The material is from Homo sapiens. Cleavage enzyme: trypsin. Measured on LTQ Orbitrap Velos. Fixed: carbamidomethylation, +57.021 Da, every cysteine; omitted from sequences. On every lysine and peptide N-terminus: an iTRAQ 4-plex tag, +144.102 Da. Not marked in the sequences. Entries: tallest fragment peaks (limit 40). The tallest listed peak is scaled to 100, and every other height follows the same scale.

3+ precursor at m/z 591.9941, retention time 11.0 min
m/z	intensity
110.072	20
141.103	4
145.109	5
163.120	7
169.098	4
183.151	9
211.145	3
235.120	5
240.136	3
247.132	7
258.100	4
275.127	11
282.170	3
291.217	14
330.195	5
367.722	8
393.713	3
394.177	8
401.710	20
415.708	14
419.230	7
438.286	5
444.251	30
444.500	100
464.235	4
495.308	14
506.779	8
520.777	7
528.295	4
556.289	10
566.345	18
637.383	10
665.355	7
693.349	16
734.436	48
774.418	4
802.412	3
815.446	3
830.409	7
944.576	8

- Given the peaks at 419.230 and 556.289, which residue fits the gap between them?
  The residue mass of histidine (H) is 137.059, which matches the gap of 137.059.

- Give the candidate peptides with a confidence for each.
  {"HHHHHPLPAAGFK": "99%"}

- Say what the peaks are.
  * 291.217 = y1
* 438.286 = y2
* 495.308 = y3
* 566.345 = y4
* 637.383 = y5
* 734.436 = y6
* 367.722 = y6^2
* 944.576 = y8
* 282.170 = b1
* 419.230 = b2
* 556.289 = b3
* 693.349 = b4
* 830.409 = b5
* 415.708 = b5^2
* 464.235 = b6^2
* 520.777 = b7^2
* 528.295 = a3
* 665.355 = a4
* 802.412 = a5
* 141.103 = int(PA-CO)
* 169.098 = int(PA)
* 183.151 = int(PL-CO)
* 211.145 = int(PL)
* 235.120 = int(HP)
* 240.136 = int(PAA)
* 247.132 = int(HH-CO)
* 275.127 = int(HH)
* 110.072 = immonium H
* 145.109 = intact tag

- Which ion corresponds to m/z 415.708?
  m/z 415.708, ion b5^2, the first 5 residues (HHHHH), charge 2+.

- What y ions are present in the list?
  y1, y2, y3, y4, y5, y6 and y8.

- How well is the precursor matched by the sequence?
  Calculated m/z 591.9932 implies an error of +1.4 ppm.

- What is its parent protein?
  7SK snRNA methylphosphate capping enzyme (MEPCE, Q7L2J0), residues 395 to 407.